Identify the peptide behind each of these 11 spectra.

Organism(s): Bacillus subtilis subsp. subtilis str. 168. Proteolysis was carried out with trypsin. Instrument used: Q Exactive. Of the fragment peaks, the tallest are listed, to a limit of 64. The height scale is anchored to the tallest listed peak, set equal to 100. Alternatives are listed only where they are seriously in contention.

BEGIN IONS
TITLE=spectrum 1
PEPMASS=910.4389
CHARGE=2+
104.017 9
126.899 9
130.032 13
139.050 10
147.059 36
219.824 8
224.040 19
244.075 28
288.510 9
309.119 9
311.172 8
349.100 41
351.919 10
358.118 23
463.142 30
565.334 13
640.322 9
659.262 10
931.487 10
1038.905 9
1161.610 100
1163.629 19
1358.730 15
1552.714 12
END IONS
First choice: C[+71.0371]C[+71.0371]NPVPGDDIVGFITK
Confidence in the match: 90%
Peak annotations: 565.334 [y5]; 1161.610 [y11]; 349.100 [b2]; 463.142 [b3]; 659.262 [b5]; 147.059 [a1]; 311.172 [internal NPV]

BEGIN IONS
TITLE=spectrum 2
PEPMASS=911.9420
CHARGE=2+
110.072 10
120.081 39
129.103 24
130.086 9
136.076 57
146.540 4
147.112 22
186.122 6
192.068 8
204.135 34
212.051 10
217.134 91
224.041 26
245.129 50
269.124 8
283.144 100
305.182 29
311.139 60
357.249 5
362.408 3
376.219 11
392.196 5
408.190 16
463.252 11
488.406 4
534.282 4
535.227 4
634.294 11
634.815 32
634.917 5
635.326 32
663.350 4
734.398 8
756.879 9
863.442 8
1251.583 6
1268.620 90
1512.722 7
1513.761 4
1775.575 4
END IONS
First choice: YFPFPGNHEVTASATGK
Confidence in the match: 99%
Explained intensity: 91% | Bond coverage: 12 of 16
Peak annotations: 147.112 [y1]; 204.135 [y2]; 305.182 [y3]; 376.219 [y4]; 463.252 [y5]; 534.282 [y6]; 635.326 [y7]; 734.398 [y8]; 863.442 [y9]; 1268.620 [y13]; 634.815 [y13++]; 1512.722 [y15]; 756.879 [y15++]; 311.139 [b2]; 408.190 [b3]; 129.103 [y1-H2O]; 130.086 [y1-NH3]; 186.122 [y2-H2O]; 1251.583 [y13-NH3]; 634.294 [b5-H2O]; 283.144 [a2]; 217.134 [internal FP-CO]; 245.129 [internal FP]; 269.124 [internal PGN]; 392.196 [internal FPF]; 535.227 [internal PGNHE]; 110.072 [H immonium]; 120.081 [F immonium]; 136.076 [Y immonium]

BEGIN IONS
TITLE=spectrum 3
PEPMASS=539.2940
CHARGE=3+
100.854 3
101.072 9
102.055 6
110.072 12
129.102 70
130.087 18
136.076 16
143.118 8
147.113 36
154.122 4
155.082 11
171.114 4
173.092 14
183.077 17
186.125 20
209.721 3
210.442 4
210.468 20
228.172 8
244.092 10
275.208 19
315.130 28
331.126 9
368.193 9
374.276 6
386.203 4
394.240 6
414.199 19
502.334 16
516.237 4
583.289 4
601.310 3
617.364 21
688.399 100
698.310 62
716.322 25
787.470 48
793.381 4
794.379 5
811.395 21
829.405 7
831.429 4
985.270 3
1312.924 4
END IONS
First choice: EAGKTNDLVADQVKK
Confidence in the match: 99%
Explained intensity: 86% | Bond coverage: 9 of 14
Peak annotations: 147.113 [y1]; 275.208 [y2]; 374.276 [y3]; 502.334 [y4]; 617.364 [y5]; 688.399 [y6]; 787.470 [y7]; 394.240 [y7++]; 386.203 [b4]; 716.322 [b7]; 829.405 [b8]; 129.102 [y1-H2O]; 130.087 [y1-NH3]; 183.077 [b2-H2O]; 368.193 [b4-H2O]; 583.289 [b6-H2O]; 698.310 [b7-H2O]; 811.395 [b8-H2O]; 102.055 [a1]; 173.092 [a2]; 143.118 [internal VA-CO]; 171.114 [internal VA]; 186.125 [internal GK]; 228.172 [internal VK]; 244.092 [internal DQ]; 315.130 [internal ADQ]; 331.126 [internal TND]; 414.199 [internal VADQ]; 101.072 [Q immonium]

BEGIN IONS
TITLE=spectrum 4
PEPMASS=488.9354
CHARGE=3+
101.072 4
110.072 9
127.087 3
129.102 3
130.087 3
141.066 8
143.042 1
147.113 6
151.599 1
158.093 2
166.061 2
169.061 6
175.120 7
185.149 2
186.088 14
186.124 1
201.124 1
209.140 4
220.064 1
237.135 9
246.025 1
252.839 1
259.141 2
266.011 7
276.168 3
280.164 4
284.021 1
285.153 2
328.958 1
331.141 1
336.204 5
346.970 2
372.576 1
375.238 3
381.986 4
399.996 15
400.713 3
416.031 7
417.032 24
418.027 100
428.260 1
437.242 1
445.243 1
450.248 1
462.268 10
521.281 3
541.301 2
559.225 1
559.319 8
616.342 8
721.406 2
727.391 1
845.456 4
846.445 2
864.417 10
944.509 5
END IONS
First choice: ANVVHVTQGPSVTR
Confidence in the match: 99%
Explained intensity: 31% | Bond coverage: 12 of 13
Peak annotations: 175.120 [y1]; 276.168 [y2]; 375.238 [y3]; 462.268 [y4]; 559.319 [y5]; 280.164 [y5++]; 616.342 [y6]; 845.456 [y8]; 944.509 [y9]; 541.301 [y10++]; 186.088 [b2]; 285.153 [b3]; 521.281 [b5]; 721.406 [b7]; 259.141 [y2-NH3]; 445.243 [y4-NH3]; 169.061 [b2-NH3]; 158.093 [a2]; 336.204 [internal VVH]; 450.248 [internal NVVH]; 101.072 [Q immonium]; 110.072 [H immonium]

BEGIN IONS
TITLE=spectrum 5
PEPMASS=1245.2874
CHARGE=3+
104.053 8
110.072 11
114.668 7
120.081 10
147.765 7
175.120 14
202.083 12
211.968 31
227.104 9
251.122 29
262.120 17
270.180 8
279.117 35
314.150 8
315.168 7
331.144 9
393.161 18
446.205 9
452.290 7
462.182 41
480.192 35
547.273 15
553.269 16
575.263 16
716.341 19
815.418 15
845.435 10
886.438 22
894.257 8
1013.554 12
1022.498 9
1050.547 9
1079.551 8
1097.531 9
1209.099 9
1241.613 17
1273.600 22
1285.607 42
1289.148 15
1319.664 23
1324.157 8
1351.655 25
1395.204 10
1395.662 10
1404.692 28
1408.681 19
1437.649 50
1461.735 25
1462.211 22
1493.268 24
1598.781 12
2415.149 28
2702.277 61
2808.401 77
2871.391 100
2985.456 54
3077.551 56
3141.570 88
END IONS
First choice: MFNSIGVIGLGVMGSNIALNM[+15.9949]ANKGENVAVYNYTR
Confidence in the match: 90%
Explained intensity: 62% | Bond coverage: 16 of 34
Peak annotations: 175.120 [y1]; 553.269 [y4]; 716.341 [y5]; 815.418 [y6]; 886.438 [y7]; 1285.607 [y11]; 1598.781 [y14]; 1022.498 [y18++]; 2415.149 [y22]; 1273.600 [y23++]; 2702.277 [y25]; 1351.655 [y25++]; 2985.456 [y28]; 1493.268 [y28++]; 3141.570 [y30]; 279.117 [b2]; 393.161 [b3]; 480.192 [b4]; 1319.664 [b13]; 1241.613 [y23-CH4SO++]; 2808.401 [y27-CH4SO]; 462.182 [b4-H2O]; 575.263 [b5-H2O]; 845.435 [b8-NH3]; 251.122 [a2]; 202.083 [internal NS]; 262.120 [internal FN]; 270.180 [internal IGV]; 446.205 [internal ALNM[+15.9949]]; 104.053 [M immonium]; 120.081 [F immonium]

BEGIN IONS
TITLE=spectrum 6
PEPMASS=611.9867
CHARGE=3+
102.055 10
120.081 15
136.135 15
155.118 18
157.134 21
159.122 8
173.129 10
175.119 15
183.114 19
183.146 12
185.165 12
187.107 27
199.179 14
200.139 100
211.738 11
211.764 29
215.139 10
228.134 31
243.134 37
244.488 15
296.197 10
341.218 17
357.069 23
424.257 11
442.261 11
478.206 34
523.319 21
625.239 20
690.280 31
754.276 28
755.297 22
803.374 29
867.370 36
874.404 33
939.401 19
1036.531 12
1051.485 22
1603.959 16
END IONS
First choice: NLLTVLELALEM[+15.9949]C[+71.0371]ER
Confidence in the match: 90%
Peak annotations: 175.119 [y1]; 478.206 [y3]; 625.239 [y4]; 754.276 [y5]; 867.370 [y6]; 1051.485 [y8]; 228.134 [b2]; 341.218 [b3]; 442.261 [b4]; 690.280 [y5-CH4SO]; 874.404 [y7-CH4SO]; 424.257 [b4-H2O]; 523.319 [b5-H2O]; 200.139 [a2]; 215.139 [internal LT]; 243.134 [internal LE]; 102.055 [E immonium]

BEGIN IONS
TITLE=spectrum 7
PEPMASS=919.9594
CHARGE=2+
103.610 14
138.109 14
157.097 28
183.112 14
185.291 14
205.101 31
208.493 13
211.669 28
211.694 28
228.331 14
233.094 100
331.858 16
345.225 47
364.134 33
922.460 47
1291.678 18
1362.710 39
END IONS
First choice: TMMIAQQLYEGIDLGR
Confidence in the match: 90%
Explained intensity: 63% | Bond coverage: 6 of 15
Peak annotations: 345.225 [y3]; 922.460 [y8]; 1291.678 [y11]; 1362.710 [y12]; 233.094 [b2]; 364.134 [b3]; 205.101 [a2]

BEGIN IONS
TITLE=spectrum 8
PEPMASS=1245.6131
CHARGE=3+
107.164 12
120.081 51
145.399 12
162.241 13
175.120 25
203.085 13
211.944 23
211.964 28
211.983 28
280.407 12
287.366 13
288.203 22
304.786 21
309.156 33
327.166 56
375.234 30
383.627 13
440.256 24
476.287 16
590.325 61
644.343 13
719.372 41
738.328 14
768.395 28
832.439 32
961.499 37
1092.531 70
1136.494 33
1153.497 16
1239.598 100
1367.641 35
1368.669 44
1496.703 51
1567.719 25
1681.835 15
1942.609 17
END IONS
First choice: LNDYFETNGVTITFLPTQLAEQFMELENTSLR
Confidence in the match: 90%
Explained intensity: 68% | Bond coverage: 14 of 31
Peak annotations: 175.120 [y1]; 288.203 [y2]; 375.234 [y3]; 476.287 [y4]; 590.325 [y5]; 719.372 [y6]; 832.439 [y7]; 961.499 [y8]; 1092.531 [y9]; 1239.598 [y10]; 1496.703 [y12]; 1567.719 [y13]; 1153.497 [b10]; 1367.641 [b12]; 1136.494 [b10-NH3]; 309.156 [internal PTQ-H2O]; 327.166 [internal PTQ]; 120.081 [F immonium]

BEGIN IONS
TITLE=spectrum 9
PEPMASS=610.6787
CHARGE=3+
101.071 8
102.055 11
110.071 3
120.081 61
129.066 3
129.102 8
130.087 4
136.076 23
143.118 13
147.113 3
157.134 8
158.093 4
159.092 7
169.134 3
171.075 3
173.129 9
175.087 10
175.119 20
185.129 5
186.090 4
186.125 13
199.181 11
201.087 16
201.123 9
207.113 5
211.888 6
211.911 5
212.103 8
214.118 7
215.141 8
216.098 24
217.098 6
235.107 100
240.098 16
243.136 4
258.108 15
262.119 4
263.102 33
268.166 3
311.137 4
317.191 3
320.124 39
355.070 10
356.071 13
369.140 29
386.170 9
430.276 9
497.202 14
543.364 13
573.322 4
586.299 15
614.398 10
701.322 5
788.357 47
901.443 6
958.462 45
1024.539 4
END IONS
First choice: TNVTLIFNANQALLAAR
Confidence in the match: 90%
Explained intensity: 20% | Bond coverage: 6 of 16
Peak annotations: 175.119 [y1]; 317.191 [y3]; 430.276 [y4]; 543.364 [y5]; 614.398 [y6]; 216.098 [b2]; 158.093 [y1-NH3]; 1024.539 [y10-NH3]; 101.071 [Q immonium]; 120.081 [F immonium]

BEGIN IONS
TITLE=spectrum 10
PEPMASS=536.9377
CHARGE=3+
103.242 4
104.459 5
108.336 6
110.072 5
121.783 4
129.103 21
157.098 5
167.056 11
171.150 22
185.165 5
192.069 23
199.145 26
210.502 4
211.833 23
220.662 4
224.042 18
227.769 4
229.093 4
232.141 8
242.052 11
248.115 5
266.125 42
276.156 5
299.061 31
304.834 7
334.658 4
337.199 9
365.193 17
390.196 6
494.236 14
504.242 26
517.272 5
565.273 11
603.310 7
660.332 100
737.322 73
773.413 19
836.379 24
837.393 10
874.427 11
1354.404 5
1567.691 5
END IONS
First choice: GAHVEAGDVLGVNNEK
Confidence in the match: 99%
Explained intensity: 57% | Bond coverage: 11 of 15
Peak annotations: 276.156 [y2]; 390.196 [y3]; 504.242 [y4]; 603.310 [y5]; 660.332 [y6]; 773.413 [y7]; 266.125 [b3]; 365.193 [b4]; 494.236 [b5]; 565.273 [b6]; 737.322 [b8]; 129.103 [y1-H2O]; 248.115 [b3-H2O]; 337.199 [a4]; 157.098 [internal GV]; 229.093 [internal NN]; 110.072 [H immonium]

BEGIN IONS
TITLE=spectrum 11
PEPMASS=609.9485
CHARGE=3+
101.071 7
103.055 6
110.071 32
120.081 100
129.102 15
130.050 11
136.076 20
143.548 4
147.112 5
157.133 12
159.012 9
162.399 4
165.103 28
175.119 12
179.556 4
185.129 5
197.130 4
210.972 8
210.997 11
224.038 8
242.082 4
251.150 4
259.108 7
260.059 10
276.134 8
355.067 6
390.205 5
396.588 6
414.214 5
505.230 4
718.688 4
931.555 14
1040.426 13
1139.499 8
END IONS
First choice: FQYIHVDEYQDTNR
Confidence in the match: 90%
Explained intensity: 56% | Bond coverage: 6 of 13
Peak annotations: 175.119 [y1]; 390.205 [y3]; 505.230 [y4]; 1040.426 [y8]; 1139.499 [y9]; 276.134 [b2]; 259.108 [b2-NH3]; 251.150 [internal IH]; 414.214 [internal YIH]; 101.071 [Q immonium]; 110.071 [H immonium]; 120.081 [F immonium]; 136.076 [Y immonium]